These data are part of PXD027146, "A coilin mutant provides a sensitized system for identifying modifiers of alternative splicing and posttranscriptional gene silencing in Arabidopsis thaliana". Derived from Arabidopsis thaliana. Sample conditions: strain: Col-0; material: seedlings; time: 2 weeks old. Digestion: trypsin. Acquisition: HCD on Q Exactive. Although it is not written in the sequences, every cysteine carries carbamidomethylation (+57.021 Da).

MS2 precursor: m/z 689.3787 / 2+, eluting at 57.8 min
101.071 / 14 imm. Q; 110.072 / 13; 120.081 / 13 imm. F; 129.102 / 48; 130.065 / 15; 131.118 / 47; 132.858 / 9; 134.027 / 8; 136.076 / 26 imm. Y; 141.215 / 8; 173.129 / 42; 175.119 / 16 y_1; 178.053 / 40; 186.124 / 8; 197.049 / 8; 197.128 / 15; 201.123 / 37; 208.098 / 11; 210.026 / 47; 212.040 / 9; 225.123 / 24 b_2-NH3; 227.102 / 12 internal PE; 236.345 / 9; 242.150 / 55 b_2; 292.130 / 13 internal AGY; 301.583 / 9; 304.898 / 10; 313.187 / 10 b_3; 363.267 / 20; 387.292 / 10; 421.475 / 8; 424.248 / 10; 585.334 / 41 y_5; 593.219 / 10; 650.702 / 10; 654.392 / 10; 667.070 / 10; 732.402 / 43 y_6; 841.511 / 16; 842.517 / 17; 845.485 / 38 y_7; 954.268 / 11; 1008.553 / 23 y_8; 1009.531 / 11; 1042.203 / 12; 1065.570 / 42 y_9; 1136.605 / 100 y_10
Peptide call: LQAGYLFPEIAR, probability 99%
Formula: C65H100N16O17
Explained intensity: 46%
Protein: LL-diaminopimelate aminotransferase, chloroplastic (DAP, Q93ZN9)
Taxon: Arabidopsis thaliana
Precursor neutral mass: 1376.743 Da
Stretches of unproven order: L1-Q2, P8-A11